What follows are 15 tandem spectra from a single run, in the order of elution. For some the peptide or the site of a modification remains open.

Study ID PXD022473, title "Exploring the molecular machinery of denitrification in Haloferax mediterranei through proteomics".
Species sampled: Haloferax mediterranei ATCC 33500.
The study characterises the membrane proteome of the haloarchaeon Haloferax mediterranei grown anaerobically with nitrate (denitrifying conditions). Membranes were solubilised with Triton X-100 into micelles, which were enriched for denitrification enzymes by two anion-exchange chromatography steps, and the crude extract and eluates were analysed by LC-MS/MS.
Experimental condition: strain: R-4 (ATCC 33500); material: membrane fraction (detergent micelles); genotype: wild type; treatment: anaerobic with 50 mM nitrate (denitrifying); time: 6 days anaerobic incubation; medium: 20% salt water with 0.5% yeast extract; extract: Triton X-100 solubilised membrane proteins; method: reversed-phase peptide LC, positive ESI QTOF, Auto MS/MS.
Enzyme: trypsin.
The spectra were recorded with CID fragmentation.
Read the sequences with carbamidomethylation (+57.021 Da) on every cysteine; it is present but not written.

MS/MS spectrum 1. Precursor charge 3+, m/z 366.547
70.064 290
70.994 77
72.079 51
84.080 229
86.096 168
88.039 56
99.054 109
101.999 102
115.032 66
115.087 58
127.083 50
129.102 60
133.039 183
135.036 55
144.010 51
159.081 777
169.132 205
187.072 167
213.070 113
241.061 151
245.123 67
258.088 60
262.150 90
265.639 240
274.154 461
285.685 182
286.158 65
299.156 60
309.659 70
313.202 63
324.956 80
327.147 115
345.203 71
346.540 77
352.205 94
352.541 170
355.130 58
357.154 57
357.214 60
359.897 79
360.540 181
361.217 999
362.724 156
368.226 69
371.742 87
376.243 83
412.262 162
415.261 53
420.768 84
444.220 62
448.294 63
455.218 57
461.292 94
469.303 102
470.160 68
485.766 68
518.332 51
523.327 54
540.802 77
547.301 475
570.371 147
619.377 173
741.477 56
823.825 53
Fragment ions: 570.371 is y(5); 285.685 is y(5)++; 741.477 is y(6) +K(carb); 420.768 is y(7)++ +V; 469.303 is y(8)++ +P; 313.202 is y(8)+++; 258.088 is b(2) +CP; 357.154 is b(3) +V; 129.102 is y(1)-H2O; 362.724 is y(6)-NH3++; 412.262 is y(7)-NH3++; 133.039 is a(1); 360.540 is precursor-H2O+++; 70.064 is Imm-P; 72.079 is Imm-V; 84.080 is Imm-K-NH3; 86.096 is Imm-L/I
Shortlist:
- CPVK(carb)IRPGK [30%]

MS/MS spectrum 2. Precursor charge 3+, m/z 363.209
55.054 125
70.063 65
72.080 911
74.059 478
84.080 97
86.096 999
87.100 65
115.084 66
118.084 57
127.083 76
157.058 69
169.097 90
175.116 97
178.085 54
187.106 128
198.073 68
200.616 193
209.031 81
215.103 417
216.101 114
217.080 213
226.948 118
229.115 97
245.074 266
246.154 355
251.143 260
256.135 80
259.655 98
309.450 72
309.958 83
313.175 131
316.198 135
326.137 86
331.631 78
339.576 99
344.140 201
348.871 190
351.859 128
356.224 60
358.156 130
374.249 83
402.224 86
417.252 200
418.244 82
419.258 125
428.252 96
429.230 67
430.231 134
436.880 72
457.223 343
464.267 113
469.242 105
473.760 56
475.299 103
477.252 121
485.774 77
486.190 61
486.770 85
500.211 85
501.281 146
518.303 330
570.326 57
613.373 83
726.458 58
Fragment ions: 175.116 is y(1) +R; 246.154 is y(2) +A; 417.252 is y(3) +K(carb); 518.303 is y(4) +T; 259.655 is y(4)++; 316.198 is y(5)++ +L; 215.103 is b(2) +VD; 344.140 is b(3) +E; 457.223 is b(4) +L; 200.616 is y(3)-NH3++; 501.281 is y(4)-NH3; 251.143 is y(4)-NH3++; 613.373 is y(5)-H2O; 726.458 is y(6)-H2O; 428.252 is y(7)-H2O++; 485.774 is y(8)-H2O++; 326.137 is b(3)-H2O; 187.106 is a(2); 429.230 is a(4); 217.080 is internal DE-CO; 245.074 is internal DE; 358.156 is internal DEL; 72.080 is Imm-V; 74.059 is Imm-T; 86.096 is Imm-L/I; 87.100 is Imm-L/I 13C
Shortlist:
- VDELLTK(carb)AR [90%]

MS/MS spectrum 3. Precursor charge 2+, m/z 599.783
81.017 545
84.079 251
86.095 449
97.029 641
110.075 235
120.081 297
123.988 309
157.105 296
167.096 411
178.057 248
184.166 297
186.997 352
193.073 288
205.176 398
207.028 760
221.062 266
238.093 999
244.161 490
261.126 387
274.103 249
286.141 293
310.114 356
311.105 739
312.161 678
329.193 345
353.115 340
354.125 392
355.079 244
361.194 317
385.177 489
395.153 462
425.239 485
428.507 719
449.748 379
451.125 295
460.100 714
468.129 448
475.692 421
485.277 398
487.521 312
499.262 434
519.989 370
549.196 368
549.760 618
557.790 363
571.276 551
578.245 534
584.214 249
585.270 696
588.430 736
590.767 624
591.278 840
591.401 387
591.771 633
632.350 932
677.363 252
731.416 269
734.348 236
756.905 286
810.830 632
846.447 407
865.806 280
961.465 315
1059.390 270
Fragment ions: 329.193 is y(3) +GPR; 485.277 is y(5) +GV; 632.350 is y(6) +F; 731.416 is y(7) +V; 846.447 is y(8) +D; 961.465 is y(9) +D; 549.760 is y(10)++ +H; 238.093 is b(2) +(carb)-GH; 353.115 is b(3) +D; 312.161 is y(3)-NH3; 549.196 is b(5)-H2O; 590.767 is precursor-H2O++; 591.278 is precursor-NH3++; 120.081 is Imm-F
Shortlist:
- (carb)-GHDDVFGVGPR [65%]

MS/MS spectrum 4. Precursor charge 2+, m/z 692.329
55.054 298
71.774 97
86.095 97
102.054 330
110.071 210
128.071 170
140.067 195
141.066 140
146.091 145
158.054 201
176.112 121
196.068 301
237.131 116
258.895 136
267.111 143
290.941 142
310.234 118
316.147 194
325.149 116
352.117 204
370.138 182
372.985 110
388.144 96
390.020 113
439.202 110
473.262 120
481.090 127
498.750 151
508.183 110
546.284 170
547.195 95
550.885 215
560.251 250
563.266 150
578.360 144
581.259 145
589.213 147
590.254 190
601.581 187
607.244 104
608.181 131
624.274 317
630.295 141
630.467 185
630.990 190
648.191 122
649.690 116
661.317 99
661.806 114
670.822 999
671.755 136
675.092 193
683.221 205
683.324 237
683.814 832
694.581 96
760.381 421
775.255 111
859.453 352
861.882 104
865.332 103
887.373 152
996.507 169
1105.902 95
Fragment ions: 546.284 is y(4); 661.317 is y(5) +D; 760.381 is y(6) +V; 859.453 is y(7) +V; 996.507 is y(8) +H; 498.750 is y(8)++; 158.054 is b(2) +(carb)-GG; 388.144 is b(4) +TE; 624.274 is b(6) +HV; 370.138 is b(4)-H2O; 683.324 is precursor-H2O++; 683.814 is precursor-NH3++; 86.095 is Imm-L/I; 102.054 is Imm-E; 110.071 is Imm-H
Shortlist:
- (carb)-GGTEHVVDELER [80%]

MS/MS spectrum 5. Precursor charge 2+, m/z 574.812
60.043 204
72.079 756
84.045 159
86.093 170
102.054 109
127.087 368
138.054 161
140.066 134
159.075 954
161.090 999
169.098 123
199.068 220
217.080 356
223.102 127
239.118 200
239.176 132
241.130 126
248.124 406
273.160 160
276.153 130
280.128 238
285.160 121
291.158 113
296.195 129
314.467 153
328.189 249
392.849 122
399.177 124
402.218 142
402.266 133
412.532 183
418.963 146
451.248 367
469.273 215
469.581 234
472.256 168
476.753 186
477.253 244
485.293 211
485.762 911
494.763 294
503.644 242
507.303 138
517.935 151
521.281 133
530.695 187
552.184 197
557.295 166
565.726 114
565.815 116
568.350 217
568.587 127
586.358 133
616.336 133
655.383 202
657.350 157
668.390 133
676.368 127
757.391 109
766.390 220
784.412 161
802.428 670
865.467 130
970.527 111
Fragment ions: 161.090 is y(2) +AA; 248.124 is y(3) +S; 273.160 is b(2) +TK(carb); 586.358 is b(5) +VTL; 802.428 is b(7) +SE; 451.248 is b(8)++ +V; 494.763 is b(9)++ +S; 568.350 is b(5)-H2O; 655.383 is b(6)-H2O; 328.189 is b(6)-H2O++; 784.412 is b(7)-H2O; 970.527 is b(9)-H2O; 485.762 is b(9)-H2O++; 521.281 is b(10)-H2O++; 565.815 is precursor-H2O++; 60.043 is Imm-S; 72.079 is Imm-V; 84.045 is Imm-E-H2O; 102.054 is Imm-E
Shortlist:
- TK(carb)VTLSEVSAA [80%]

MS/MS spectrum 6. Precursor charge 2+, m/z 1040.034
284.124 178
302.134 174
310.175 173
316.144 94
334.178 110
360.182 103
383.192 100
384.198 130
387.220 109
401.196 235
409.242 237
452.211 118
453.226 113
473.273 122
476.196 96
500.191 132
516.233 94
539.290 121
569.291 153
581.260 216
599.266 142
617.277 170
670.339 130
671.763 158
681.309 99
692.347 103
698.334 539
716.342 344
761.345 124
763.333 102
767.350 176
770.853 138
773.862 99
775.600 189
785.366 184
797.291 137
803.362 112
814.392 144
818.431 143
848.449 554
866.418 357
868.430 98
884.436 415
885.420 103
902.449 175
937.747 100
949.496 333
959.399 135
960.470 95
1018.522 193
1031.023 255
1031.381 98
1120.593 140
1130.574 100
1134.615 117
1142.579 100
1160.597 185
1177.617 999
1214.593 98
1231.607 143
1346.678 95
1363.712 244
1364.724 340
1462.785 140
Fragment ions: 310.175 is y(2) +YK; 409.242 is y(3) +V; 848.449 is y(7); 949.496 is y(8) +T; 1120.593 is y(9) +K(carb); 1177.617 is y(10) +G; 1363.712 is y(12) +SV; 1462.785 is y(13) +V; 302.134 is b(3) +AET; 401.196 is b(4) +V; 617.277 is b(6) +SE; 716.342 is b(7) +V; 902.449 is b(9) +SV; 1130.574 is b(11) +GK(carb); 1231.607 is b(12) +T; 1160.597 is y(10)-NH3; 1346.678 is y(12)-NH3; 284.124 is b(3)-H2O; 383.192 is b(4)-H2O; 599.266 is b(6)-H2O; 698.334 is b(7)-H2O; 785.366 is b(8)-H2O; 884.436 is b(9)-H2O; 1214.593 is b(12)-NH3; 1031.023 is precursor-H2O++; 1364.724 is y(12) 13C
Shortlist:
- AETVSEVSVGK(carb)TPNEVVYK [90%]

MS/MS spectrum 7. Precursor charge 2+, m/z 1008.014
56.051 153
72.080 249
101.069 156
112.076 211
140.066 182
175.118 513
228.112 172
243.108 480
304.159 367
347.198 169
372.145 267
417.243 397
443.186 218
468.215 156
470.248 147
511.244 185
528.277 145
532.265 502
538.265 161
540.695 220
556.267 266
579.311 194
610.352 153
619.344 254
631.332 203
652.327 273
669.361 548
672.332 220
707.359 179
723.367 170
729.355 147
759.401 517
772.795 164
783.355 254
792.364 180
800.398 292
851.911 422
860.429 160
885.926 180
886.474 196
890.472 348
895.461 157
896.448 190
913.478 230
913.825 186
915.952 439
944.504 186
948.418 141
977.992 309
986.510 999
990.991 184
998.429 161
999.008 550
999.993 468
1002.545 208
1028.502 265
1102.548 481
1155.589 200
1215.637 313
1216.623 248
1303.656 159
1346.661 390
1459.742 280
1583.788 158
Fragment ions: 175.118 is y(1) +R; 304.159 is y(2) +E; 417.243 is y(3) +L; 532.265 is y(4) +D; 631.332 is y(5) +V; 759.401 is y(6) +Q; 1102.548 is y(9) +DGK(carb); 1215.637 is y(10) +L; 1346.661 is y(11) +M; 1459.742 is y(12) +L; 851.911 is y(14)++ +NE; 915.952 is y(15)++ +Q; 556.267 is b(5); 669.361 is b(6) +L; 800.398 is b(7) +M; 913.478 is b(8) +L; 1028.502 is b(9) +D; 538.265 is b(5)-H2O; 652.327 is b(6)-NH3; 783.355 is b(7)-NH3; 895.461 is b(8)-H2O; 896.448 is b(8)-NH3; 528.277 is a(5); 999.008 is precursor-H2O++; 243.108 is internal QN; 443.186 is internal AQNE; 72.080 is Imm-V; 101.069 is Imm-Q
Shortlist:
- LAQNELMLDGK(carb)QVDLER [45%]

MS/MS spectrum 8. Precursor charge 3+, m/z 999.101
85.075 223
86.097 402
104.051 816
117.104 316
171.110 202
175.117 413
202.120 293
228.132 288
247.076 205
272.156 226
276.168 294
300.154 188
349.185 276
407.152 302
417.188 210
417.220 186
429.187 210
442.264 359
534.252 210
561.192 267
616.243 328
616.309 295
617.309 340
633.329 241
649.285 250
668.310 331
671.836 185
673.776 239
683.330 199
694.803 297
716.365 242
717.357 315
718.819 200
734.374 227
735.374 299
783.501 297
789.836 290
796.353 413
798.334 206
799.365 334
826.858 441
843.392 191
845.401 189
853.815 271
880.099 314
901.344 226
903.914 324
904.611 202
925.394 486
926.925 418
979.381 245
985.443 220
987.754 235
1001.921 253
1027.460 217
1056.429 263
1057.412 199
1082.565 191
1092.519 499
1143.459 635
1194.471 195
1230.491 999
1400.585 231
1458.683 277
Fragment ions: 175.117 is y(1) +R; 276.168 is y(2) +T; 534.252 is y(4) +EE; 649.285 is y(5) +D; 796.353 is y(6) +F; 925.394 is y(7) +E; 1056.429 is y(8) +M; 1143.459 is y(9) +S; 1230.491 is y(10) +S; 1400.585 is y(12) +GL; 1001.921 is y(17)++; 633.329 is b(5); 734.374 is b(6) +T; 1092.519 is b(10); 668.310 is b(12)++ +QD; 826.858 is b(15)++ +MEG; 926.925 is b(17)++ +LS; 616.309 is b(5)-NH3; 716.365 is b(6)-H2O; 717.357 is b(6)-NH3; 789.836 is b(14)-NH3++; 1027.460 is b(19)-NH3++; 228.132 is internal VQ; 247.076 is internal DM; 300.154 is internal EGL; 86.097 is Imm-L/I; 104.051 is Imm-M
Shortlist:
- (carb)-YGKQLTGSDVQDMEGLSSMEFDEETR [50%]
- YGK(carb)QLTGSDVQDMEGLSSMEFDEETR [20%]
Positional isomers that this scan does not fully resolve.

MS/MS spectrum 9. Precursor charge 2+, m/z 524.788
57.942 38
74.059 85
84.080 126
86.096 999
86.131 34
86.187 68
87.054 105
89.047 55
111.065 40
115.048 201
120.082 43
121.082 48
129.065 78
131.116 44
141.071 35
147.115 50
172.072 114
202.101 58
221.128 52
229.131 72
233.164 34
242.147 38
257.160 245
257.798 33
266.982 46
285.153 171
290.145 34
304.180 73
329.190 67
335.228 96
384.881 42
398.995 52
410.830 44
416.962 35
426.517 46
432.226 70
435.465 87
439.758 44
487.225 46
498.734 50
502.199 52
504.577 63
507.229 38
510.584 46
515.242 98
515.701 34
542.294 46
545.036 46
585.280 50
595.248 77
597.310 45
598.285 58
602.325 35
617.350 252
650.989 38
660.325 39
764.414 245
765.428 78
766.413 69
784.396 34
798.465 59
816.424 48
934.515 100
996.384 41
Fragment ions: 147.115 is y(1) +K; 617.350 is y(5); 764.414 is y(6) +F; 934.515 is y(8) +GL; 115.048 is b(1) +(carb)-A; 172.072 is b(2) +G; 285.153 is b(3) +L; 432.226 is b(4) +F; 660.325 is b(6) +EV; 87.054 is a(1); 257.160 is a(3); 84.080 is Imm-K-NH3; 86.096 is Imm-L/I; 120.082 is Imm-F
Shortlist:
- (carb)-AGLFEVELK [85%]

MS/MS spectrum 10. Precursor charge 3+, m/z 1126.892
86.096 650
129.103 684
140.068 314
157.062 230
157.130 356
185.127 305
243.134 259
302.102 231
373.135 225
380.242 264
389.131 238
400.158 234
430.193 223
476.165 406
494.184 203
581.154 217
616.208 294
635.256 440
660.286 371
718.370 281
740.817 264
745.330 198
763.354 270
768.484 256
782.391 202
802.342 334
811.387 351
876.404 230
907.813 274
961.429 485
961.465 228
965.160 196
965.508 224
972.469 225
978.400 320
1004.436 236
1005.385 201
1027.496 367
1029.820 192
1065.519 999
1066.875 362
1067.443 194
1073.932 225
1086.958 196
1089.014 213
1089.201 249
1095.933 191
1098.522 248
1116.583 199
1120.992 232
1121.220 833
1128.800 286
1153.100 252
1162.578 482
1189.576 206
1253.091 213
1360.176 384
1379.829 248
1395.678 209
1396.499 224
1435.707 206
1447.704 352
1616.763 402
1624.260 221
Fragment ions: 718.370 is y(6); 1116.583 is y(9) +LER; 1435.707 is y(12) +FGD; 782.391 is y(13)++ +Q; 1360.176 is y(23)++; 185.127 is b(2) +IA; 660.286 is b(7); 972.469 is b(18)++; 1253.091 is b(23)++; 1616.763 is b(29)++; 129.103 is y(1)-H2O; 1089.014 is y(18)-H2O++; 1624.260 is y(29)-H2O++; 1065.519 is b(20)-H2O++; 157.130 is a(2); 1121.220 is precursor-NH3+++; 373.135 is internal AN(deam)GE; 86.096 is Imm-L/I
Shortlist:
- IAN(deam)GESSPVTVKPYELEQFGDLERDEIVDK [30%]
- IANGESSPVTVKPYELEQ(deam)FGDLERDEIVDK [15%]
Positional isomers that this scan does not fully resolve.

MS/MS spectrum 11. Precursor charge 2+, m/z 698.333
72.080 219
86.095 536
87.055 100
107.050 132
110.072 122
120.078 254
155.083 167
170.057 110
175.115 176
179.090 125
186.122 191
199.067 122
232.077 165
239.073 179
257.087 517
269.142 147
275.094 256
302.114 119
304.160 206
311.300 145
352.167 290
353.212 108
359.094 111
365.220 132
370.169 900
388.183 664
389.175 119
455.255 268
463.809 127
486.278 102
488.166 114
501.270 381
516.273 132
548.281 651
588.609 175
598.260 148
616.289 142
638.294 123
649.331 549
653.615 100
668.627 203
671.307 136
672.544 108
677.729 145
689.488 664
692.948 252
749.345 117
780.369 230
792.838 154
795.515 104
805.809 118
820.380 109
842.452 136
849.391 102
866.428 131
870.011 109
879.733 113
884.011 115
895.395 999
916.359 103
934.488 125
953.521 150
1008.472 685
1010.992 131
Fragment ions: 304.160 is y(2) +ER; 548.281 is y(4) +PF; 649.331 is y(5) +T; 780.369 is y(6) +M; 895.395 is y(7) +D; 1008.472 is y(8) +L; 275.094 is b(3) +(carb)-GSS; 388.183 is b(4) +L; 501.270 is b(5) +L; 616.289 is b(6) +D; 170.057 is b(2)-H2O; 257.087 is b(3)-H2O; 370.169 is b(4)-H2O; 86.095 is Imm-L/I; 120.078 is Imm-F
Shortlist:
- (carb)-GSSLLDMTPFER [90%]

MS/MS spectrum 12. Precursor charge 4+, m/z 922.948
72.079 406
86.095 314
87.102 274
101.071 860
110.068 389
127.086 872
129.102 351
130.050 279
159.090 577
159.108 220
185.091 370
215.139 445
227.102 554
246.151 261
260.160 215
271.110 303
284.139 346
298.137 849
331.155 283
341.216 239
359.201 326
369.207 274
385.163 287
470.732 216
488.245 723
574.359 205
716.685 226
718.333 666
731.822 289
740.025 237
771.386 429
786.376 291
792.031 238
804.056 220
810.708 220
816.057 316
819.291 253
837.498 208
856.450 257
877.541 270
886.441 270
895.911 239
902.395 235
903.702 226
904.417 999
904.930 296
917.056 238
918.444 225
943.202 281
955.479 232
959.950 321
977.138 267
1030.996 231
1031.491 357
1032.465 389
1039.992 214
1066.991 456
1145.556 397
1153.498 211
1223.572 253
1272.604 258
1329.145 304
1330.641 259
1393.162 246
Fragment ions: 359.201 is y(3) +PSR; 488.245 is y(4) +E; 718.333 is y(6) +TE; 904.417 is y(7) +W; 1032.465 is y(8) +Q; 1145.556 is y(9) +L; 771.386 is y(13)++; 215.139 is b(2) +TL; 731.822 is b(13)++; 895.911 is b(17)++; 1030.996 is b(19)++ +K(carb)V; 716.685 is b(20)+++ +S; 792.031 is b(22)+++ +PE; 1272.604 is b(24)++ +AV; 1329.145 is b(25)++ +L; 886.441 is b(25)+++; 1393.162 is b(26)++ +Q; 918.444 is precursor-H2O++++; 298.137 is internal PEA; 341.216 is internal VLQ; 72.079 is Imm-V; 86.095 is Imm-L/I; 101.071 is Imm-Q; 159.090 is Imm-W; 1031.491 is b(19)++ 13C
Shortlist:
- TLIHGEDDEHSLDGITGK(carb)VSPEAVLQWTEEPSR [40%]

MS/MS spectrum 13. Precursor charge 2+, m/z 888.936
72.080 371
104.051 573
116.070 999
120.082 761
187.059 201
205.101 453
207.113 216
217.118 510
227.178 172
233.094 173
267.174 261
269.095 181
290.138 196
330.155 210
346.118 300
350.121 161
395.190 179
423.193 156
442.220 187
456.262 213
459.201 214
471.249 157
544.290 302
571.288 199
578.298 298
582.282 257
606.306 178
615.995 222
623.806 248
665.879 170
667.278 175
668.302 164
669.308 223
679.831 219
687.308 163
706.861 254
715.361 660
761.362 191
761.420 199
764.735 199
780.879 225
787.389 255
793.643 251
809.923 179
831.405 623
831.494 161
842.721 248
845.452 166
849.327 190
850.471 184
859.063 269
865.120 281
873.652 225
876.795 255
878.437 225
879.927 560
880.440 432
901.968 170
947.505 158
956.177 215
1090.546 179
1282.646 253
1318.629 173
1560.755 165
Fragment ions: 116.070 is y(1) +P; 217.118 is y(2) +T; 1090.546 is y(10); 346.118 is b(3) +ESE; 459.201 is b(4) +L; 687.308 is b(6) +LD; 606.306 is b(11)++; 679.831 is b(12)++ +F; 715.361 is b(13)++ +A; 1560.755 is b(14) +M; 780.879 is b(14)++; 831.405 is b(15)++ +T; 330.155 is y(3)-H2O; 669.308 is b(6)-H2O; 706.861 is b(13)-NH3++; 879.927 is precursor-H2O++; 880.440 is precursor-NH3++; 233.094 is internal MT; 104.051 is Imm-M; 120.082 is Imm-F
Shortlist:
- ESELLDPDKLAFAMTP [45%]

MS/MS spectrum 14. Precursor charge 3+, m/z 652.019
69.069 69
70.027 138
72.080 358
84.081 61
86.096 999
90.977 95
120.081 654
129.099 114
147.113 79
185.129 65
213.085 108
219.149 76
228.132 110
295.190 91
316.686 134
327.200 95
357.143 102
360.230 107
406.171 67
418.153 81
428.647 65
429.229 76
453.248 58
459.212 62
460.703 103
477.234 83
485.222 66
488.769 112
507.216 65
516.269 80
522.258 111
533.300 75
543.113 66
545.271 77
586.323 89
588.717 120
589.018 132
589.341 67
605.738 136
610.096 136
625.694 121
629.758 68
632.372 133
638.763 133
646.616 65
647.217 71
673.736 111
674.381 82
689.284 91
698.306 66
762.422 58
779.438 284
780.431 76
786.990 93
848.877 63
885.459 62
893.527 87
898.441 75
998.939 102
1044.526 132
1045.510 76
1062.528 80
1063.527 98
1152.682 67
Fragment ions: 147.113 is y(1) +K; 533.300 is y(4) +QSK(carb); 632.372 is y(5) +V; 316.686 is y(5)++; 779.438 is y(6) +F; 1152.682 is y(9) +LFI; 885.459 is y(14)++; 185.129 is b(2) +IA; 1062.528 is b(9); 516.269 is y(4)-NH3; 762.422 is y(6)-NH3; 674.381 is y(11)-NH3++; 898.441 is b(8)-NH3; 1044.526 is b(9)-H2O; 1045.510 is b(9)-NH3; 213.085 is internal PD; 228.132 is internal VQ; 360.230 is internal IFV; 406.171 is internal NQY; 586.323 is internal PDLFI; 72.080 is Imm-V; 84.081 is Imm-K-NH3; 86.096 is Imm-L/I; 120.081 is Imm-F; 1063.527 is b(9) 13C
Shortlist:
- IANQYPDLFIFVQSK(carb)K [30%]
- IANQYPDLFIFVQSKK(carb) [5%]
Positional isomers that this scan does not fully resolve.

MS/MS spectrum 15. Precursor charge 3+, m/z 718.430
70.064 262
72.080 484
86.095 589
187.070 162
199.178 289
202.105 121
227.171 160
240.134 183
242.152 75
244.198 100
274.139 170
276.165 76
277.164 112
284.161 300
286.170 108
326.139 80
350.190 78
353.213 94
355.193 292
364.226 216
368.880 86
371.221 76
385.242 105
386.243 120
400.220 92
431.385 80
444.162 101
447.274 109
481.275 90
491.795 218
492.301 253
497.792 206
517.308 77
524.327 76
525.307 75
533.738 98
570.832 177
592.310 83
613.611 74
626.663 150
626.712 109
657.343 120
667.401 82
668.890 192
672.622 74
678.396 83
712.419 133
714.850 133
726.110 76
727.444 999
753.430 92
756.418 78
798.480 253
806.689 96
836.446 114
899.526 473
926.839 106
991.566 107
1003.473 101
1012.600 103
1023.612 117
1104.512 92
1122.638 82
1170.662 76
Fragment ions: 276.165 is y(2) +TR; 517.308 is y(5) +AGL; 727.444 is y(7) +PL; 364.226 is y(7)++; 798.480 is y(8) +A; 899.526 is y(9) +T; 1012.600 is y(10) +L; 1170.662 is y(12) +AS; 227.171 is b(2) +LL; 385.242 is b(4) +AS; 1122.638 is b(13)-H2O; 199.178 is a(2); 712.419 is precursor-NH3+++; 70.064 is Imm-P; 72.080 is Imm-V; 86.095 is Imm-L/I
Shortlist:
- LLASVGGLTAVASLTAPLAGLTR with an M+1 precursor [90%]